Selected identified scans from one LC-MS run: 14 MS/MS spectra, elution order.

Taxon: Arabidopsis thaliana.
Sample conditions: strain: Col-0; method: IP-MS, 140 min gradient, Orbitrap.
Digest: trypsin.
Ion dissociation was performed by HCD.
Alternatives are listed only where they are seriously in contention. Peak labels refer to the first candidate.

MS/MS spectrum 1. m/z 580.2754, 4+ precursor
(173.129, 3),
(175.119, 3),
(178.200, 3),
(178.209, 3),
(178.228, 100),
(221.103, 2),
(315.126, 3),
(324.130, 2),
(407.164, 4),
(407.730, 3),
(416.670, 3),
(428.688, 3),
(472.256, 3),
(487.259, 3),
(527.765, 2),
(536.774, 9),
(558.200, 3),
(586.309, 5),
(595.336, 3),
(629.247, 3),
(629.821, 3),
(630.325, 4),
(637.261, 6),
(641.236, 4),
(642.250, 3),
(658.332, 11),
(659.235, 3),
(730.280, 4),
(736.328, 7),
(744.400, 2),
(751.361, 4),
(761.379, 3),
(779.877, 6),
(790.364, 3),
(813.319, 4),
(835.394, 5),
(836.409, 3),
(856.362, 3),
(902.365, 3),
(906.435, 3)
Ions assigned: 175.119 [y1]; 315.126 [b5-H2O++]; 324.130 [b5++]; 407.730 [y7++]; 428.688 [b8-H2O++]; 472.256 [y8++]; 527.765 [y9-H2O++]; 536.774 [y9++]; 586.309 [y10++]; 595.336 [y5-NH3]; 629.247 [b5-H2O]; 629.821 [y11++]; 630.325 [y11++ isotope]; 658.332 [y12++]; 751.361 [y14++]; 779.877 [y15++]; 836.409 [y16++]; 856.362 [b8-H2O]
Proposed sequence: EHNHELGGEGSVEETTPRPSR
Posterior probability: 99%
Alternative assignments: none in contention
Modifications: none; Share of listed intensity explained: 30%; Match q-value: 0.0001
Another precursor seems to contribute: HM[Oxidation]SDATATAVVNSC[Carbamidomethyl]EK/3 at m/z 579.59, with 558.200 [b5]; 637.261 [y5]; 730.280 [b7]; 736.328 [y6]; 835.394 [y7]; 902.365 [b9]; 906.435 [y8]

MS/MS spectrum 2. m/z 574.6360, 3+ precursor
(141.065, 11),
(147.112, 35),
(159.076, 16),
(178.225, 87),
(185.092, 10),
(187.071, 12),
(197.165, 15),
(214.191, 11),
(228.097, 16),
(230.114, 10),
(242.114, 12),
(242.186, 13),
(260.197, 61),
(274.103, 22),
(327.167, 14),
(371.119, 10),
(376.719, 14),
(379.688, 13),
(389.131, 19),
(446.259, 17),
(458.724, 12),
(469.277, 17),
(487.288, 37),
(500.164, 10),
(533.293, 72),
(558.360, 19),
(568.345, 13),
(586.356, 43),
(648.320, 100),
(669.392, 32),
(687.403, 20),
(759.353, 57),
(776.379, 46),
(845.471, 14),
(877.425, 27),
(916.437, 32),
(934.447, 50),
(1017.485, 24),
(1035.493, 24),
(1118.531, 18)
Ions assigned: 141.065 [GT-H2O internal]; 147.112 [y1]; 159.076 [GT internal]; 187.071 [GE internal]; 214.191 [a2]; 230.114 [TQ internal]; 242.186 [b2]; 260.197 [y2]; 274.103 [SGE internal]; 379.688 [y7-H2O++]; 389.131 [DSGE internal]; 446.259 [y4]; 458.724 [y9-H2O++]; 469.277 [b5-H2O]; 487.288 [b5]; 533.293 [y5]; 558.360 [a6]; 568.345 [b6-H2O]; 586.356 [b6]; 648.320 [y6]; 669.392 [b7-H2O]; 687.403 [b7]; 759.353 [y7-NH3]; 776.379 [y7]; 845.471 [b9]; 877.425 [y8]; 916.437 [y9-H2O]; 934.447 [y9]; 1017.485 [y10-H2O]; 1035.493 [y10]; 1118.531 [y11-H2O]
Proposed sequence: KIGTSVTTGTQDSGELK
Posterior probability: 99%
Alternative assignments: none in contention
Modifications: none; Share of listed intensity explained: 83%; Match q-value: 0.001

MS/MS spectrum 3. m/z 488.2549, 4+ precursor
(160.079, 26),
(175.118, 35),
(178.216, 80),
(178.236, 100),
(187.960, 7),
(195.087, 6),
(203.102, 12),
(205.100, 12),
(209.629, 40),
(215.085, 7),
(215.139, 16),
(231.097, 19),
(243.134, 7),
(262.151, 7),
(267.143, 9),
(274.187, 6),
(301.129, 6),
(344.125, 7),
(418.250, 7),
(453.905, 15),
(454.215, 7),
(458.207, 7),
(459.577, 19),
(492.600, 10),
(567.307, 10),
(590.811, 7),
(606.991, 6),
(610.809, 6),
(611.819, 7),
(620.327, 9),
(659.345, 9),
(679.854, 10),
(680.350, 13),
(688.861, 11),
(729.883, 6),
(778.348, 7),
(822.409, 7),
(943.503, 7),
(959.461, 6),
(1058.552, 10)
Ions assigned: 175.118 [y1]; 205.100 [a2]; 209.629 [y3++]; 215.085 [b2-H2O]; 267.143 [y4++]; 344.125 [b3-H2O]; 418.250 [y3]; 459.577 [y11+++]; 492.600 [y12+++]; 606.991 [y15+++]; 611.819 [y10-NH3++]; 620.327 [y10++]; 679.854 [y11-H2O++]; 680.350 [y11-NH3++]; 688.861 [y11++]; 729.883 [y12-NH3++]
Proposed sequence: MTEIVHQRPPIDDSRR
Posterior probability: 90%
Alternative assignments: none in contention
Modifications: none; Share of listed intensity explained: 35%; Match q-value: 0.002

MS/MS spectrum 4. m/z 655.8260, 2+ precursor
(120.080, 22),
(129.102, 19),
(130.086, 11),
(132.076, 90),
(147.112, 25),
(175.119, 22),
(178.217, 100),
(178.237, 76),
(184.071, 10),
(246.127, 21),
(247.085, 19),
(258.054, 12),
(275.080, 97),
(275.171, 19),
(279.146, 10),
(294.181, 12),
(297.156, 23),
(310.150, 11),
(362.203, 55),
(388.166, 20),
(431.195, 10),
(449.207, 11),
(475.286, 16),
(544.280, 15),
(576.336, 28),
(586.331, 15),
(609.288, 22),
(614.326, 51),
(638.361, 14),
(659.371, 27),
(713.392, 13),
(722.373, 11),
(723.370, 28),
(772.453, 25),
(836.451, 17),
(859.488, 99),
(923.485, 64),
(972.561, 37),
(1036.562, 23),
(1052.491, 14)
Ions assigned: 129.102 [y1-H2O]; 130.086 [y1-NH3]; 147.112 [y1]; 247.085 [a2]; 258.054 [b2-NH3]; 275.080 [b2]; 275.171 [y3]; 362.203 [y4]; 388.166 [b3]; 449.207 [SLM[Oxidation]T internal]; 475.286 [y5]; 576.336 [y6]; 659.371 [y7-CH4SO]; 723.370 [y7]; 772.453 [y8-CH4SO]; 836.451 [y8]; 859.488 [y9-CH4SO]; 923.485 [y9]; 1036.562 [y10]
Proposed sequence: NC[Carbamidomethyl]ISLM[Oxidation]TISGAK
Posterior probability: 99%
Alternative assignments: none in contention
Modifications: carbamidomethylation on C2 and oxidation on M6; Share of listed intensity explained: 51%; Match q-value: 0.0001

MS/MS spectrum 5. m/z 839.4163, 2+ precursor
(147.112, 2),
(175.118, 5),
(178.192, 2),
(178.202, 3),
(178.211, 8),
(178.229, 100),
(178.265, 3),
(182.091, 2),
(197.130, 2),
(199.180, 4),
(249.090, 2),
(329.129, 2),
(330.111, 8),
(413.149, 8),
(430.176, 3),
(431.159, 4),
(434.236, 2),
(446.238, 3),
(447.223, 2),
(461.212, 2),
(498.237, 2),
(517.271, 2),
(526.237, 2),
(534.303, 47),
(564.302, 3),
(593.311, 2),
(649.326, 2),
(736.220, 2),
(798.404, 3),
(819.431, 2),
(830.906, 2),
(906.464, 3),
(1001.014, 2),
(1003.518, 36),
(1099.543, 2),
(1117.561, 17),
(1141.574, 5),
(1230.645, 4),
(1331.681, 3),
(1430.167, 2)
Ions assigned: 175.118 [y1]; 182.091 [b2-H2O]; 197.130 [PV internal]; 249.090 [M[Oxidation]T internal]; 329.129 [b3-H2O]; 330.111 [b3-NH3]; 430.176 [b4-H2O]; 431.159 [b4-NH3]; 517.271 [y4-NH3]; 534.303 [y4]; 649.326 [y5]; 819.431 [y7]; 830.906 [p-NH3++]; 906.464 [y8]; 1003.518 [y9]; 1099.543 [y10-H2O]; 1117.561 [y10]; 1230.645 [y11]; 1331.681 [y12]
Proposed sequence: QAM[Oxidation]TLNPSAVDPVYR
Posterior probability: 99%
Alternative assignments: none in contention
Modifications: oxidation on M3; Share of listed intensity explained: 48%; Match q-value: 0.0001

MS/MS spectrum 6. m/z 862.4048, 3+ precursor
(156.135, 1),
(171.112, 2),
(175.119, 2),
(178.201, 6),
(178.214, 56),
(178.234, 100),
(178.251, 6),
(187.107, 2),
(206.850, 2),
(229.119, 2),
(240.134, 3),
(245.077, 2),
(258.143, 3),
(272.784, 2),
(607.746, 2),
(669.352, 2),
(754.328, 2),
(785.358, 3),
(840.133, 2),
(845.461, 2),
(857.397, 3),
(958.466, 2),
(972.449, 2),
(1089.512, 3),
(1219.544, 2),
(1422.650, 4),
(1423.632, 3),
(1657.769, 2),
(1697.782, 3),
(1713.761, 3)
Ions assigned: 171.112 [b2]; 240.134 [b3-H2O]; 258.143 [b3]; 669.352 [y5]; 785.358 [y12++]; 857.397 [y14++]; 1089.512 [y8]; 1422.650 [y11]; 1713.761 [y14]
Proposed sequence: LGSVEDASIGSFGFEEQYHTFHK
Posterior probability: 90%
Alternative assignments: none in contention
Modifications: none; Share of listed intensity explained: 12%; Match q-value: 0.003

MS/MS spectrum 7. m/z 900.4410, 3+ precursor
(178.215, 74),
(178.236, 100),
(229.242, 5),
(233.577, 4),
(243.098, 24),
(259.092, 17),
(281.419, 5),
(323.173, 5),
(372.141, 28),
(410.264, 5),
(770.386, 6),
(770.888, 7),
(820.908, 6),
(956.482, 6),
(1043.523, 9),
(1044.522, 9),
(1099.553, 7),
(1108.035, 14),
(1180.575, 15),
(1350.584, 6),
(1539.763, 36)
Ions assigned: 243.098 [b2]; 372.141 [b3]; 770.386 [y13++]; 770.888 [y13++ isotope]; 820.908 [y14++]; 956.482 [y8]; 1043.523 [y9]; 1044.522 [y9 isotope]; 1099.553 [y20-NH3++]; 1108.035 [y20++]; 1180.575 [y10]; 1539.763 [y13]
Proposed sequence: [Acetyl]-AEEIPATASFTPYVHSQTLTSHNR
Posterior probability: 90%
Alternative assignments: none in contention
Modifications: acetylation on the N-terminus; Share of listed intensity explained: 43%; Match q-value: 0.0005

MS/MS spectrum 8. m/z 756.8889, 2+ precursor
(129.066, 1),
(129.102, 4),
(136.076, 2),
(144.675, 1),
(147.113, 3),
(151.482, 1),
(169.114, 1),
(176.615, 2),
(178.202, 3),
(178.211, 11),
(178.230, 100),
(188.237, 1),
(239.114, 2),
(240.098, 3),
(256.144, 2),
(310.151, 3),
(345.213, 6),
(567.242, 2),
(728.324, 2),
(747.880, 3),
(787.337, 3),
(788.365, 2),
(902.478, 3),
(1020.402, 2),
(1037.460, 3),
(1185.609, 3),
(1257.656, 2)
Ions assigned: 129.102 [y1-H2O]; 147.113 [y1]; 239.114 [b2-H2O]; 240.098 [b2-NH3]; 310.151 [b3-H2O]; 345.213 [y3]; 747.880 [p-H2O++]; 902.478 [y8]; 1037.460 [b9-H2O]; 1185.609 [y10]
Proposed sequence: QQAPWSLEDLPTK
Posterior probability: 90%
Alternative assignments: none in contention
Modifications: none; Share of listed intensity explained: 19%; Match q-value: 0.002

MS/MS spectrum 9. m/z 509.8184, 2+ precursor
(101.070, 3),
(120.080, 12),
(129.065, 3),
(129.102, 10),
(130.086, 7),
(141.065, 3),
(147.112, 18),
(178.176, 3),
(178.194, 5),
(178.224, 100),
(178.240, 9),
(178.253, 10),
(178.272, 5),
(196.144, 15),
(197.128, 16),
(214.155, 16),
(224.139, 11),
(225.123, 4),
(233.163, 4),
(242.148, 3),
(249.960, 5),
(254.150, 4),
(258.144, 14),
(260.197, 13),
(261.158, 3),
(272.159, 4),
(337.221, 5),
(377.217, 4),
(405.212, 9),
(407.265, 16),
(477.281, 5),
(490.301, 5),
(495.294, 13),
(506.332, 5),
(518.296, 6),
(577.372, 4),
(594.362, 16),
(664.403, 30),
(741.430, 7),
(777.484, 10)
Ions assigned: 101.070 [a1]; 120.080 [imm F]; 129.102 [y1-H2O]; 130.086 [y1-NH3]; 147.112 [y1]; 214.155 [a2]; 224.139 [b2-H2O]; 225.123 [b2-NH3]; 233.163 [FL-CO internal]; 242.148 [b2]; 254.150 [ISA-H2O internal]; 258.144 [SAV internal]; 260.197 [y2]; 261.158 [FL internal]; 272.159 [ISA internal]; 337.221 [b3-H2O]; 405.212 [SAVF internal]; 407.265 [y3]; 495.294 [b5-H2O]; 506.332 [y4]; 577.372 [y5]; 594.362 [b6-H2O]; 664.403 [y6]; 741.430 [b7-H2O]; 777.484 [y7]
Proposed sequence: QLISAVFLK
Posterior probability: 99%
Alternative assignments: none in contention
Modifications: none; Share of listed intensity explained: 56%; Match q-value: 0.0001

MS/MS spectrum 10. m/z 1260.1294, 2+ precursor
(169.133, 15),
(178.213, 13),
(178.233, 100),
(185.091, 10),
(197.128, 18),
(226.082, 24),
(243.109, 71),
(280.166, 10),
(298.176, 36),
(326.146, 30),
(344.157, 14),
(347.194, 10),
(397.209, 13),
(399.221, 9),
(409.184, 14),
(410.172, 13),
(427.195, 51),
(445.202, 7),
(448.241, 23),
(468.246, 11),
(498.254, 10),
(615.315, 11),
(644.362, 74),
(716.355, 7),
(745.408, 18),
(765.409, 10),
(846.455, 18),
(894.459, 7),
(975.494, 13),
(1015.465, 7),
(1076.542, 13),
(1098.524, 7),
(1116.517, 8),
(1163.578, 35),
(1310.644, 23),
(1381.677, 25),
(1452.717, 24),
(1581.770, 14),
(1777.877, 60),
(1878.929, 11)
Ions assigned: 169.133 [PV-CO internal]; 197.128 [PV internal]; 226.082 [b2-NH3]; 243.109 [b2]; 280.166 [TPV-H2O internal]; 298.176 [TPV internal]; 326.146 [b3-H2O]; 344.157 [b3]; 347.194 [y3]; 397.209 [PVEA internal]; 399.221 [TTPV internal]; 427.195 [b4-H2O]; 445.202 [b4]; 448.241 [y4]; 468.246 [PVEAA internal]; 498.254 [PVTAE internal]; 615.315 [PVEAAF internal]; 644.362 [y6]; 745.408 [y7]; 846.455 [y8]; 975.494 [y9]; 1076.542 [y10]; 1163.578 [y11]; 1310.644 [y12]; 1381.677 [y13]; 1452.717 [y14]; 1581.770 [y15]; 1777.877 [y17]; 1878.929 [y18]
Proposed sequence: NQTTPVTPVEAAFSTETTPVTAEK
Posterior probability: 99%
Alternative assignments: none in contention
Modifications: none; Share of listed intensity explained: 78%; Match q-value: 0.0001

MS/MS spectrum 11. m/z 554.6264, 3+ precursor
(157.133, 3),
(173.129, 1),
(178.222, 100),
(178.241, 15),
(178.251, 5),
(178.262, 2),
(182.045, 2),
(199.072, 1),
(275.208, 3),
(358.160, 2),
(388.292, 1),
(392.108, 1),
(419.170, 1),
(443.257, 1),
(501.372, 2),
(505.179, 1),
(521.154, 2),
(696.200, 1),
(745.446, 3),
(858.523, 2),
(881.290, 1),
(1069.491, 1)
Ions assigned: 157.133 [a2]; 275.208 [y2]; 388.292 [y3]; 501.372 [y4]; 745.446 [y6]; 858.523 [y7]
Proposed sequence: ALDM[Oxidation]EEVIEDIIKK
Posterior probability: 90%
Alternative assignments: none in contention
Modifications: oxidation on M4; Share of listed intensity explained: 9%; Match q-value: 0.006

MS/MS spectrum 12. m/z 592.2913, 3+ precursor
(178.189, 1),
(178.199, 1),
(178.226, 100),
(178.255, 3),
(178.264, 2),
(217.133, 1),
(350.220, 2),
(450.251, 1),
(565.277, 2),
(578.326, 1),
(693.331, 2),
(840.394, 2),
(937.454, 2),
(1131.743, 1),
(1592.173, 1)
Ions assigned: 350.220 [b3]; 450.251 [y4]; 565.277 [y5]; 578.326 [b5]; 693.331 [y6]; 840.394 [y7]; 937.454 [y8]
Proposed sequence: VHLLDMEPFQDAFGR
Posterior probability: 90%
Alternative assignments: none in contention
Modifications: none; Share of listed intensity explained: 9%; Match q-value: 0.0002

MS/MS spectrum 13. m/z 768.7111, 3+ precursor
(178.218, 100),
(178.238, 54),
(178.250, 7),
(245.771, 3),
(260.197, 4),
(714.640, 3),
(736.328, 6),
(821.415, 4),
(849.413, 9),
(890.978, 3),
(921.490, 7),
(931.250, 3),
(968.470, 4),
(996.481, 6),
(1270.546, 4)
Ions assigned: 260.197 [y2]; 736.328 [b6]; 821.415 [a7]; 849.413 [b7]; 921.490 [y8]; 996.481 [b8]; 1270.546 [b10]
Proposed sequence: SRESEFLFC[Carbamidomethyl]NLC[Carbamidomethyl]GTMLVLK
Posterior probability: 90%
Alternative assignments: none in contention
Modifications: carbamidomethylation on C9 and carbamidomethylation on C12; Share of listed intensity explained: 18%; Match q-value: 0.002

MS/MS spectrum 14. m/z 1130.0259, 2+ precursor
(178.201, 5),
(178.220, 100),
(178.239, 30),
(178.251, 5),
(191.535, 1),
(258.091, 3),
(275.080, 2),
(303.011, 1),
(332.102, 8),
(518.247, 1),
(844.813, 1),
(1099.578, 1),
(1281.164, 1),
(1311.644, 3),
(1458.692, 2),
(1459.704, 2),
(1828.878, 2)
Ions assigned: 275.080 [b2]; 332.102 [b3]; 1311.644 [y11]; 1828.878 [y15]
Proposed sequence: C[Carbamidomethyl]NGVPC[Carbamidomethyl]IFPDYEFGTEILK
Posterior probability: 90%
Alternative assignments: none in contention
Modifications: carbamidomethylation on C1 and carbamidomethylation on C6; Share of listed intensity explained: 9%; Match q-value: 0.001